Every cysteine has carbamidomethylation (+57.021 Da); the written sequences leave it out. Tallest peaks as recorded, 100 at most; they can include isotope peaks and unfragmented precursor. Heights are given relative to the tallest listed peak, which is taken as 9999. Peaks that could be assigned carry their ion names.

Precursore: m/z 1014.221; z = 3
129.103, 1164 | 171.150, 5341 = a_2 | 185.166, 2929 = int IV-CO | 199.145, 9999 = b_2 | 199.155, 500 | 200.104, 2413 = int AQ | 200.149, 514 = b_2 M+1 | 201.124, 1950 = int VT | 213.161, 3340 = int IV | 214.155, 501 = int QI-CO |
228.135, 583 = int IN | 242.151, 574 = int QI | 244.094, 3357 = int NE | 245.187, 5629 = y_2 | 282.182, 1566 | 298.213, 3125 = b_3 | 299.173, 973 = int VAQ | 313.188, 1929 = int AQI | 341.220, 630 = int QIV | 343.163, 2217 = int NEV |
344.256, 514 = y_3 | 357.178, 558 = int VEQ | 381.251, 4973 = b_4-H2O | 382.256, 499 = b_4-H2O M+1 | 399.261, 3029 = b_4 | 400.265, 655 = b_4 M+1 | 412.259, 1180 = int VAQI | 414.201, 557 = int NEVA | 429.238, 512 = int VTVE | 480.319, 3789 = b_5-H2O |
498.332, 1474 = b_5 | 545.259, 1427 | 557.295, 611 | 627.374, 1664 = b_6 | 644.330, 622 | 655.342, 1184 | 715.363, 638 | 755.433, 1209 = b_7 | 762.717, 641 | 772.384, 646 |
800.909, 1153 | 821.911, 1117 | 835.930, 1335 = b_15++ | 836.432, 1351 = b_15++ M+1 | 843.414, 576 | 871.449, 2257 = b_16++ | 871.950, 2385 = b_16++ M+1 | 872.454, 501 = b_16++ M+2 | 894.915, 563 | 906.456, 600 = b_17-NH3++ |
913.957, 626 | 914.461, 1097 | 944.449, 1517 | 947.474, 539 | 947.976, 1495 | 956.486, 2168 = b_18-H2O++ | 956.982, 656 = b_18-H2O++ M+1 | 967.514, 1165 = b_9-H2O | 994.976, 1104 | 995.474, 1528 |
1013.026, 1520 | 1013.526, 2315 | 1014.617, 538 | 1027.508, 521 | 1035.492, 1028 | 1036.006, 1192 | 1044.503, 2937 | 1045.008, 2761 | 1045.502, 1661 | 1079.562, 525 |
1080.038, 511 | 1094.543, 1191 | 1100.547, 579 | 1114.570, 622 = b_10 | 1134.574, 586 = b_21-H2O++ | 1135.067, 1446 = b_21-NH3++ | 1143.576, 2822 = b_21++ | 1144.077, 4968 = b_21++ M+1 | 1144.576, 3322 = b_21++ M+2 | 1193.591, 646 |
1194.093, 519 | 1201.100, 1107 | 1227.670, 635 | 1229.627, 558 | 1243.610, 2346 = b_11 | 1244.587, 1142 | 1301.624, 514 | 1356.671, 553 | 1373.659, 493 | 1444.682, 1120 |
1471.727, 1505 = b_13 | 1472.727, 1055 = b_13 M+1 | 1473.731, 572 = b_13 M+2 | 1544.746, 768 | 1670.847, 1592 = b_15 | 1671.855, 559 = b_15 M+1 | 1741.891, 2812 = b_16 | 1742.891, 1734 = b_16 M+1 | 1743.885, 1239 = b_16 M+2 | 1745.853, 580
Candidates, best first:
1) VVVTVEQTEEELDKAASTINEVAQIVLL (confident)
Formula: C133H226N32O48; Cleavages seen: 14 of 27; Measured neutral mass: 3039.641 Da; Order not shown by the fragments: T8-E10, L12-D13, K14-A15, S17-E21, V22-I25

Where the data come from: The material is from Sus scrofa domesticus. Sample conditions: strain: IPEC-J2; material: cells; genotype: overexpression of Flag-BIRC6-236aa; treatment: TGEV infection; dose: 1 MOI; time: 12 h after infection; extract: anti-Flag immunoprecipitate. Proteolysis was carried out with trypsin. Mass spectrometer: Orbitrap Fusion Lumos. Fragmentation method: HCD.